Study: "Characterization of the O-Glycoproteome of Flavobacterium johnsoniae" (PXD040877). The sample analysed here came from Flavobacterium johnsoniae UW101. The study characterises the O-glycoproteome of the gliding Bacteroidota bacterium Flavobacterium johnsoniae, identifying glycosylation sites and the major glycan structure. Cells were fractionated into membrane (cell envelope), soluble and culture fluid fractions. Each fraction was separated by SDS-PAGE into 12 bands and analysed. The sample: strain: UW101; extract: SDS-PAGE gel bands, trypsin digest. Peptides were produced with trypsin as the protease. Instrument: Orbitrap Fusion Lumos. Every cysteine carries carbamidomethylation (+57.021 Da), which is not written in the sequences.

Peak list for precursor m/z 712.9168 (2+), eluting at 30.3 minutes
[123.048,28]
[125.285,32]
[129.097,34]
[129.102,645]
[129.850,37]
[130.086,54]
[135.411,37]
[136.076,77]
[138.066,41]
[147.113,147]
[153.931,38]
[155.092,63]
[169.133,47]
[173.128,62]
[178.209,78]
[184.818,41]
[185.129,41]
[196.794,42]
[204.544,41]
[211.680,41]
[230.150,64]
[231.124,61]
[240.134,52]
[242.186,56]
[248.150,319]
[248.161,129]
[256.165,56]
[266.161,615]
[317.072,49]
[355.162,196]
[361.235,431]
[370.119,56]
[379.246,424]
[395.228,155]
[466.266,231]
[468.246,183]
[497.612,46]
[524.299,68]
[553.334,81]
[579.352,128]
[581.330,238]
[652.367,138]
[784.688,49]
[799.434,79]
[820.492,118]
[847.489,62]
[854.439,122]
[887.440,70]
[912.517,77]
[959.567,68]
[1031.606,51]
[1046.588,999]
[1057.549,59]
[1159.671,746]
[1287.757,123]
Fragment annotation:
147.113  y(1)
248.161  y(2)
395.228  y(3)
466.266  y(4)
579.352  y(5)
820.492  y(7)
1046.588  y(9)
1159.671  y(10)
1287.757  y(11)
266.161  b(2)
379.246  b(3)
959.567  b(8)
129.102  y(1)-H2O
130.086  y(1)-NH3
230.150  y(2)-H2O
248.150  b(2)-H2O
361.235  b(3)-H2O
185.129  internal IA
242.186  internal KL
355.162  internal PEQ
468.246  internal LPEQ
581.330  internal PEQII
652.367  internal PEQIIA
Best hit: HKLPEQIIAFTK
ID confidence: near certain, 99%
Elemental formula: C67H109N17O17
Calculated monoisotopic mass: 1423.8187 Da
From protein: SH3, type 3 domain protein (Fjoh_4710, A5FAQ4)
Residues: 249-260
Measured neutral mass: 1423.819 Da
Residues whose order the peaks leave open: P4-E5, Q6-I7